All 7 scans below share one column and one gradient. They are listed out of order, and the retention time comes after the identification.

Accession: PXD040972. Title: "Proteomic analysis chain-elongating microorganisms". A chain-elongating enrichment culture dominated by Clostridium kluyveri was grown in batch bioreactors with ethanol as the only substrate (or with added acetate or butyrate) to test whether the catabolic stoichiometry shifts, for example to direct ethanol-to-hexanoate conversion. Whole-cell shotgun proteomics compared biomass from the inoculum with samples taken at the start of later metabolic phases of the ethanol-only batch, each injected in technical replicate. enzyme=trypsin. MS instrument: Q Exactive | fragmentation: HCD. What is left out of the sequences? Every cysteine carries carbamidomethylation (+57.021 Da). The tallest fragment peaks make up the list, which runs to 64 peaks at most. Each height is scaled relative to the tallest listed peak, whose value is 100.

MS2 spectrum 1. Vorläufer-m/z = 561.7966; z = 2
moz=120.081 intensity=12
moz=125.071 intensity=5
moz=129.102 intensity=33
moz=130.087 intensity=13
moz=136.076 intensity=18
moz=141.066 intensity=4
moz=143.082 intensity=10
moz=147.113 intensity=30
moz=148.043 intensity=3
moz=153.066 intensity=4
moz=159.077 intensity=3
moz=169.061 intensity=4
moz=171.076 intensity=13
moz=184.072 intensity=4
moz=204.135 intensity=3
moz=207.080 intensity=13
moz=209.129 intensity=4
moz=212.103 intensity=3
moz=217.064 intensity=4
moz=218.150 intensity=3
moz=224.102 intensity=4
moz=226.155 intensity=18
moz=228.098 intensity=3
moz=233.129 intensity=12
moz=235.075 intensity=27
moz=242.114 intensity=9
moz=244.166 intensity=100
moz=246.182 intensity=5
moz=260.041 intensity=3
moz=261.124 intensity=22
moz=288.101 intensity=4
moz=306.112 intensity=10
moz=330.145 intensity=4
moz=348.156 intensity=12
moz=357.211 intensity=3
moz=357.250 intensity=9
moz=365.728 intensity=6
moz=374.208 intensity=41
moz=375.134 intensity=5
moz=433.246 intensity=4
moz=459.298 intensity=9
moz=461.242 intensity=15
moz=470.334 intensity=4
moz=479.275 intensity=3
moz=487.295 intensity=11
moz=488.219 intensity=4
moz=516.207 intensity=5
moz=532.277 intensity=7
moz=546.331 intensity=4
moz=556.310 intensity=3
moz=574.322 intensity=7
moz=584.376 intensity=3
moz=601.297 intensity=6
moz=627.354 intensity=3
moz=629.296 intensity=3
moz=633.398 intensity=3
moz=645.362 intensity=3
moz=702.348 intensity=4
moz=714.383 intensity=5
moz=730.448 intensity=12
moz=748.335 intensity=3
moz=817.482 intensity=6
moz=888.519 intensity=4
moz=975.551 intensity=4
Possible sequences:
1. M[Oxidation]SASPYLIPK	99%
Fragment matches:
ion	m/z
y1-H2O	129.102
y1-NH3	130.087
immonium Y	136.076
int. SA-H2O	141.066
y1	147.113
int. SA	159.077
b2-CH4SO	171.076
a2	207.080
b2-H2O	217.064
y2-H2O	226.155
int. PY-CO	233.129
b2	235.075
b3-CH4SO	242.114
y2	244.166
int. PY	261.124
b3-H2O	288.101
b3	306.112
int. SPY-H2O	330.145
int. SPY	348.156
y3	357.250
y6 2+	365.728
int. PYL	374.208
b4-H2O	375.134
int. SPYL	461.242
y4	470.334
y9-H2O 2+	479.275
int. PYLI	487.295
y5	633.398
b7-CH4SO	702.348
y6	730.448
b7-H2O	748.335
y7	817.482
y8	888.519
y9	975.551
RT (min): 48.6

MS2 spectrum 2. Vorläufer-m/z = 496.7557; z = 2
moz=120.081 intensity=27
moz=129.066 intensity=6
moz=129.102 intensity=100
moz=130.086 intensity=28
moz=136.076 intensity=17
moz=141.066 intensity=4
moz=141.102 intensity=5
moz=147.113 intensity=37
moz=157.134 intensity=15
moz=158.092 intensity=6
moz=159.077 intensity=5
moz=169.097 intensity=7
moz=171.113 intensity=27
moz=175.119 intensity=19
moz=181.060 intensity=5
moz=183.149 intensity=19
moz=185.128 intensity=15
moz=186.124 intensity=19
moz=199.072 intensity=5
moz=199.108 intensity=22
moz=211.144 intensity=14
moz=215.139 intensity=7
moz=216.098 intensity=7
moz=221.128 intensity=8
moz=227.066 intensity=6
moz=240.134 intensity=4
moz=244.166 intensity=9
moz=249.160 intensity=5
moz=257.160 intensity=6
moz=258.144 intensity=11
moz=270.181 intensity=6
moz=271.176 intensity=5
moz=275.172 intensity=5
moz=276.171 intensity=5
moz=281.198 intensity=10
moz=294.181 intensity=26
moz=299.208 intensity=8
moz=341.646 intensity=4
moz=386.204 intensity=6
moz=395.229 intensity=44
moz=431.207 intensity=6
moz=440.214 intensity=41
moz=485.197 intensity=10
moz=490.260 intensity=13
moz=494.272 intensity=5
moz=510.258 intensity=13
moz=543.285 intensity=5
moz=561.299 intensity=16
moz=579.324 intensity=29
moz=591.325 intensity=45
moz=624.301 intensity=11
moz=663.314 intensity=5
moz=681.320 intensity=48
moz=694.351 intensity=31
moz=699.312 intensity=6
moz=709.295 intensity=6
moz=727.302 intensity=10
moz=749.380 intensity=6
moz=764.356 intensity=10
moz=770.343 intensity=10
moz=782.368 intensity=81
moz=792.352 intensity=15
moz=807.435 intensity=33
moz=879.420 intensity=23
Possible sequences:
1. IPTGNN[Deamidated]TFK	95%
Fragment matches:
ion	m/z
immonium F	120.081
y1-H2O	129.102
y1-NH3	130.086
int. TG-H2O	141.066
y1	147.113
int. TG	159.077
int. PT-CO	171.113
a2	183.149
int. PT	199.108
b2	211.144
y2-H2O	276.171
y2	294.181
y3	395.229
y8-H2O 2+	431.207
y8 2+	440.214
int. PTGNN[Deamidated]	485.197
y4	510.258
y5	624.301
y6-H2O	663.314
y6	681.320
y7-H2O	764.356
y7	782.368
y8	879.420
RT (min): 33.1

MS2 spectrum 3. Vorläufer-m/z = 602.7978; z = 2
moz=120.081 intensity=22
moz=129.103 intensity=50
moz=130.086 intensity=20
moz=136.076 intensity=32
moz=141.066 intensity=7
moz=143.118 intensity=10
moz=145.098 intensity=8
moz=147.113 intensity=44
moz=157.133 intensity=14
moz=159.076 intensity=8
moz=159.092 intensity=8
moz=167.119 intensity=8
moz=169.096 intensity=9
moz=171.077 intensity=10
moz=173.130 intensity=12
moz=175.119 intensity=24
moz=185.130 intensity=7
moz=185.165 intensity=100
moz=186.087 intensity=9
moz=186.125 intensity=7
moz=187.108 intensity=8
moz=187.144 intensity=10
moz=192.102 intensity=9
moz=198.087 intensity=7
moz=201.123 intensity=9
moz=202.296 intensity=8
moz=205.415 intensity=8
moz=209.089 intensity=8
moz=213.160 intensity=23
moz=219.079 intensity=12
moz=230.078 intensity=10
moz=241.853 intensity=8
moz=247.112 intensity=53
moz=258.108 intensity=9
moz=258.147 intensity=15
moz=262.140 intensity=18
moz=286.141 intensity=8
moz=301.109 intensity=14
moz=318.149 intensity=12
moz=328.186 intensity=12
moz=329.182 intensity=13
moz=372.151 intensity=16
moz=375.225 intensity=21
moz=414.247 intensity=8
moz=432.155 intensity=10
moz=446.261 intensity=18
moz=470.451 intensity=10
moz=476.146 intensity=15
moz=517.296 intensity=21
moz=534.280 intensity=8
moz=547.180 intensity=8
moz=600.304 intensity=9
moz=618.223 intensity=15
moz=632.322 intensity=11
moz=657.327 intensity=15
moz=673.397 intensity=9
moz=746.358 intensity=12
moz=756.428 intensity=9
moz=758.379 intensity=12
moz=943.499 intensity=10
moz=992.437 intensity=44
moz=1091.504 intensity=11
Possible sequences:
1. IVDMNN[Deamidated]AAIDK	95%
2. IVDMN[Deamidated]NAAIDK	5%
Same sequence; the site is what is uncertain.
Fragment matches (best match):
ion	m/z
y1-H2O	129.103
y1-NH3	130.086
y1	147.113
a2	185.165
b2	213.160
int. N[Deamidated]AA	258.108
y2	262.140
b3	328.186
int. NN[Deamidated]AA	372.151
y3	375.225
int. MNN[Deamidated]A	432.155
y4	446.261
int. DMNN[Deamidated]	476.146
y5	517.296
y6	632.322
y7	746.358
y9	992.437
y10	1091.504
RT (min): 47.0

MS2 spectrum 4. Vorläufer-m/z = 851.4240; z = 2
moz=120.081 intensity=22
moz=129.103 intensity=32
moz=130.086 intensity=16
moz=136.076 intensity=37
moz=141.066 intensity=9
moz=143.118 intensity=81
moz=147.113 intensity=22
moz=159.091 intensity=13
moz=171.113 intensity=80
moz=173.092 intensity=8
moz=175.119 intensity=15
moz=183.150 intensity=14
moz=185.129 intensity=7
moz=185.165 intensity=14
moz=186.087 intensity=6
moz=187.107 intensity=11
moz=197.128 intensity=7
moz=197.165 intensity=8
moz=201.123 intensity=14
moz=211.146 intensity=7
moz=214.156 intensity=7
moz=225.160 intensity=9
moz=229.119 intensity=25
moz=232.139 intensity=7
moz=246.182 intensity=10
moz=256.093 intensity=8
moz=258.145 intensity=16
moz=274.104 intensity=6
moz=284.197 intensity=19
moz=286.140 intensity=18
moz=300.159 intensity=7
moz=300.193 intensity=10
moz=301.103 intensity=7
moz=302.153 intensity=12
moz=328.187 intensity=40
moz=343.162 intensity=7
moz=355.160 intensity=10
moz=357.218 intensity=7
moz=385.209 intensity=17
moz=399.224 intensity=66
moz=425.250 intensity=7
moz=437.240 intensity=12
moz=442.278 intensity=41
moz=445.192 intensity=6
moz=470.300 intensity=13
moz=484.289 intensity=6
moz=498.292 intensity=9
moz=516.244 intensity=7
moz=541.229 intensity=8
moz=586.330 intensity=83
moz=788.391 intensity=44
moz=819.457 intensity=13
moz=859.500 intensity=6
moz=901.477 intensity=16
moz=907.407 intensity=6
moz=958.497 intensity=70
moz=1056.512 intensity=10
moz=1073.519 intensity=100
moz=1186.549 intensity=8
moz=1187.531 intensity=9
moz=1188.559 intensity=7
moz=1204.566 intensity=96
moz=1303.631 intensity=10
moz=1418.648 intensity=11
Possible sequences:
1. AVLDVMN[Deamidated]GISDGSPLGR	99%
Fragment matches:
ion	m/z
a2	143.118
b2	171.113
y1	175.119
int. PL-CO	183.150
int. IS	201.123
int. PL	211.146
int. LD	229.119
y2	232.139
int. GIS	258.145
b3	284.197
int. N[Deamidated]GI	286.140
int. VLD	328.187
b4	399.224
y4-NH3	425.250
y4	442.278
a5	470.300
b5	498.292
y6	586.330
y8	788.391
y9	901.477
y10	958.497
y11	1073.519
y12-H2O	1186.549
y12-NH3	1187.531
y12	1204.566
y13	1303.631
y14	1418.648
RT (min): 98.1

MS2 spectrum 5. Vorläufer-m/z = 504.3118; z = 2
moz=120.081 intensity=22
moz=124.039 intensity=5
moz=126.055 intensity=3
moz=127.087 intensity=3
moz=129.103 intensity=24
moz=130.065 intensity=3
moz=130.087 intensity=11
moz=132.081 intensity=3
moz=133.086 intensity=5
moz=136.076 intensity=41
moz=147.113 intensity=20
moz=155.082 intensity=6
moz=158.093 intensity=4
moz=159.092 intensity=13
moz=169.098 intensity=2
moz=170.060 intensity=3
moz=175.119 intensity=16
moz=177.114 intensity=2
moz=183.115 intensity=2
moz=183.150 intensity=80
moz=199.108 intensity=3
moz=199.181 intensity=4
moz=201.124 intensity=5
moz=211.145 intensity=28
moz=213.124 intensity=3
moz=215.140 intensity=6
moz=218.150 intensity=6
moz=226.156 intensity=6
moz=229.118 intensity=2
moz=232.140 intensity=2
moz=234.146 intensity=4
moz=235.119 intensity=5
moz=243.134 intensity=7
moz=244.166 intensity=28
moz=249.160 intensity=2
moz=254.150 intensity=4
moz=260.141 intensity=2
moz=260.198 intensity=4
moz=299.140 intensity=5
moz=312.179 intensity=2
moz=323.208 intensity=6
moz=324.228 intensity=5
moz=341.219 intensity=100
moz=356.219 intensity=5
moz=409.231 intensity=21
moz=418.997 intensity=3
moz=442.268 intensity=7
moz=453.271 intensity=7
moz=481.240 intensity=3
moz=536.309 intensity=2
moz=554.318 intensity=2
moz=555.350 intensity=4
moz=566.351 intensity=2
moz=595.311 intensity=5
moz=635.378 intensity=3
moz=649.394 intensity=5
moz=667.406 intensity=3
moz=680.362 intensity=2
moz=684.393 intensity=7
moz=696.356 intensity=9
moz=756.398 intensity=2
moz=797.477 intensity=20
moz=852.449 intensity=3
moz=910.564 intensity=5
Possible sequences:
1. PILELTPPK	99%
Fragment matches:
ion	m/z
y1-H2O	129.103
y1-NH3	130.087
y1	147.113
a2	183.150
int. TP	199.108
b2	211.145
y4-NH3 2+	213.124
int. LT	215.140
y2-H2O	226.156
int. LE	243.134
y2	244.166
y3-H2O	323.208
b3	324.228
y3	341.219
int. ILE	356.219
y4	442.268
b4	453.271
y5	555.350
b5	566.351
b6-H2O	649.394
b6	667.406
y6	684.393
y7	797.477
y8	910.564
RT (min): 66.8

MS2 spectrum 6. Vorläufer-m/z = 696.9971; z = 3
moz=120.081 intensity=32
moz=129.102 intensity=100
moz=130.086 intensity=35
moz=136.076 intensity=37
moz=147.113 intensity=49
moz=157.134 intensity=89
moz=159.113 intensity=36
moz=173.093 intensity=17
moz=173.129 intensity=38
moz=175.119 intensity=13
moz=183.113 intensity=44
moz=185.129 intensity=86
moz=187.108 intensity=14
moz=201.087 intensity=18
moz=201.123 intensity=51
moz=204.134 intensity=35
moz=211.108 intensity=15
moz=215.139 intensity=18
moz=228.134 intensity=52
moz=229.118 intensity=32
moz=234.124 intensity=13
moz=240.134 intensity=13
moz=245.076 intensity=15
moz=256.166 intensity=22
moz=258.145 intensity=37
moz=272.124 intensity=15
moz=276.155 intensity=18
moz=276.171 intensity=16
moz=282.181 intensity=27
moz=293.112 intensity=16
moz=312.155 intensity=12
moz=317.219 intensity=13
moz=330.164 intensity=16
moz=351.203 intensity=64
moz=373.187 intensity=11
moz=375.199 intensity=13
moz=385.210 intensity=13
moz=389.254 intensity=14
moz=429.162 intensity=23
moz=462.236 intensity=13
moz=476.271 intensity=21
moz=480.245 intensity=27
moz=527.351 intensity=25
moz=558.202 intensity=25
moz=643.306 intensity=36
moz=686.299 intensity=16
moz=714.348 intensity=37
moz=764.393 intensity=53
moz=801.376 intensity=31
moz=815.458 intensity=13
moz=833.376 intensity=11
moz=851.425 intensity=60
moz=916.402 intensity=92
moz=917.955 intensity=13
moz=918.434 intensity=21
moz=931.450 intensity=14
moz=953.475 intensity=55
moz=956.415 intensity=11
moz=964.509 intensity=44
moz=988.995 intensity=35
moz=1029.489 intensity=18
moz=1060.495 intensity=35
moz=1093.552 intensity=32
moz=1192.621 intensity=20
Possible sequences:
1. INFKPSEDELN[Deamidated]SAYEFGK	99%
Fragment matches:
ion	m/z
immonium F	120.081
y1-H2O	129.102
y1-NH3	130.086
immonium Y	136.076
y1	147.113
y2-NH3	187.108
y2	204.134
b2-NH3	211.108
b2	228.134
y3	351.203
b3	375.199
int. PSED	429.162
y4-H2O	462.236
y4	480.245
int. PSEDE	558.202
y5	643.306
y6	714.348
y7	801.376
y8	916.402
b8	931.450
y9	1029.489
b9	1060.495
RT (min): 87.7

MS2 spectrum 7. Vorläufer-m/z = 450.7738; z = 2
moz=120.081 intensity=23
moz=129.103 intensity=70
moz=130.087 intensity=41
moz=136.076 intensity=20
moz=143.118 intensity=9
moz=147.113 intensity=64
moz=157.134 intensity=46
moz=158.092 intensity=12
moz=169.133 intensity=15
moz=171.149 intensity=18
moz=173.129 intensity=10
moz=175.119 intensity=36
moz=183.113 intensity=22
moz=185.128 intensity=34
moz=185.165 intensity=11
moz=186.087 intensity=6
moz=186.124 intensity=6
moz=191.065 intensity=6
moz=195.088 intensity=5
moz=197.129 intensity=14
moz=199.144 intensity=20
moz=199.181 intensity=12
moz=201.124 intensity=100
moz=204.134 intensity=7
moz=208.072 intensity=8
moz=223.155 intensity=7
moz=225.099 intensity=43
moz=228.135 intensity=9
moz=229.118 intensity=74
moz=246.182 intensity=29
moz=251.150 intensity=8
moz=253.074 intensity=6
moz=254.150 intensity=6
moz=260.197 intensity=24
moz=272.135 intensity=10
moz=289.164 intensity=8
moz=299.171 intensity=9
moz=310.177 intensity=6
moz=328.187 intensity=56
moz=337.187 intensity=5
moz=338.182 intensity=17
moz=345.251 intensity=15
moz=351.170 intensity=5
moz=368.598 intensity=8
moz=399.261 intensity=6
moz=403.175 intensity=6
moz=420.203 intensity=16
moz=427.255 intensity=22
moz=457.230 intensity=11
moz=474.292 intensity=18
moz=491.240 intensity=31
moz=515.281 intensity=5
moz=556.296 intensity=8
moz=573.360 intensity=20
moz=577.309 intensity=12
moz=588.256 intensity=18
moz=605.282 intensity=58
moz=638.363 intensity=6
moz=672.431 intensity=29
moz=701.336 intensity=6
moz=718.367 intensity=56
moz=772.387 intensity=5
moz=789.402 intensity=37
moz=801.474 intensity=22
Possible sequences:
1. DIVVEVVK	99%
Fragment matches:
ion	m/z
y1-H2O	129.103
y1-NH3	130.087
y1	147.113
a2	201.124
b2	229.118
y2	246.182
b3-H2O	310.177
b3	328.187
y3	345.251
a4	399.261
b4	427.255
y4	474.292
b5	556.296
y5	573.360
y6	672.431
RT (min): 37.2